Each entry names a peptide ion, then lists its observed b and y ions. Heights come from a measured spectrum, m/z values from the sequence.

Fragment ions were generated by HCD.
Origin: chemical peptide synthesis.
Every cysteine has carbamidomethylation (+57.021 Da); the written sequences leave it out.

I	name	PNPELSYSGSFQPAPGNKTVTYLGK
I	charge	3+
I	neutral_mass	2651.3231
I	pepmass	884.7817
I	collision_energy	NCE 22
#peak_mz	Relative intensity	annotation
147.113	3	y1
204.134	4	y2
212.103	100	b2
317.218	4	y3
438.198	12	b4
551.282	17	b5
589.332	17	y11++
638.314	7	b6
673.377	20	y13++
801.378	4	b7
810.941	2	y15++
882.968	11	y17++
926.484	23	y18++
1008.015	13	y19++
1051.531	28	y20++
1108.073	15	y21++
1172.595	5	y22++
1177.658	13	y11
1221.121	95	y23++
1307.590	7	b12
1345.747	10	y13
$$$$

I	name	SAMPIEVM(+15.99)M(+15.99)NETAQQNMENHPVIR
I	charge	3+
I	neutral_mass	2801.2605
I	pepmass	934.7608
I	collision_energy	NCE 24
#peak_mz	Relative intensity	annotation
159.076	14	b2
175.119	8	y1
290.117	11	b3
387.170	9	b4
484.324	17	y4
498.258	4	y8++
500.254	6	b5
619.309	3	y10++
629.296	5	b6
683.338	4	y11++
718.857	8	y12++
728.365	4	b7
769.381	7	y13++
833.902	5	y14++
864.469	7	y7
890.923	5	y15++
964.441	14	y16++
995.509	5	y8
1022.436	3	b9
1037.959	38	y17++
1087.493	36	y18++
1152.014	44	y19++
1208.556	16	y20++
1257.083	100	y21++
1436.706	4	y12
$$$$

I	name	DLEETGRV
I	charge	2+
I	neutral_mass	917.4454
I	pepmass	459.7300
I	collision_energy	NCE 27
#peak_mz	Relative intensity	annotation
118.086	2	y1
216.632	3	y4++
229.118	40	b2
274.187	1	y2
281.153	1	y5++
331.209	17	y3
345.674	1	y6++
358.161	8	b3
402.217	1	y7++
432.257	38	y4
487.203	1	b4
561.299	61	y5
588.251	1	b5
690.342	100	y6
801.374	1	b7
803.426	1	y7
$$$$

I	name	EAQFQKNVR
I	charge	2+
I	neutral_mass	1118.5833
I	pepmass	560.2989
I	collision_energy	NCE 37
#peak_mz	Relative intensity	annotation
175.119	100	y1
329.146	14	b3
388.230	26	y3
396.230	16	y6++
516.325	47	y4
644.384	47	y5
791.452	67	y6
$$$$

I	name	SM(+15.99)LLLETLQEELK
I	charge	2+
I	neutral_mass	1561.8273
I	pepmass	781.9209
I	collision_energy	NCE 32
#peak_mz	Relative intensity	annotation
147.113	9	y1
235.075	89	b2
260.197	7	y2
348.159	100	b3
389.239	6	y3
461.243	26	b4
518.282	11	y4
574.327	6	b5
646.341	13	y5
759.425	12	y6
860.472	32	y7
989.515	55	y8
1045.560	2	b9
1102.599	70	y9
1215.683	34	y10
1328.767	28	y11
$$$$

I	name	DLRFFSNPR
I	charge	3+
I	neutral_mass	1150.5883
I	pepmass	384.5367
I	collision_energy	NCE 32
#peak_mz	Relative intensity	annotation
136.589	8	y2++
175.119	71	y1
193.113	2	b3++
229.118	4	b2
237.127	3	y4++
272.172	100	y2
385.219	51	b3
386.215	35	y3
462.246	31	y7++
473.247	65	y4
518.788	7	y8++
532.288	29	b4
620.315	8	y5
679.356	14	b5
766.388	8	b6
767.383	8	y6
880.431	2	b7
$$$$

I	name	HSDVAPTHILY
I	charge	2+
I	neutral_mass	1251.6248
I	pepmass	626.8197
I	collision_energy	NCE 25
#peak_mz	Relative intensity	annotation
182.081	16	y1
225.098	9	b2
295.165	9	y2
423.199	86	b8++
439.194	5	b4
479.741	100	b9++
510.231	9	b5
536.283	64	b10++
545.308	5	y4
708.331	6	b7
743.409	6	y6
814.446	3	y7
845.390	10	b8
913.514	3	y8
958.474	8	b9
1028.541	7	y9
1071.558	2	b10
1115.573	9	y10
$$$$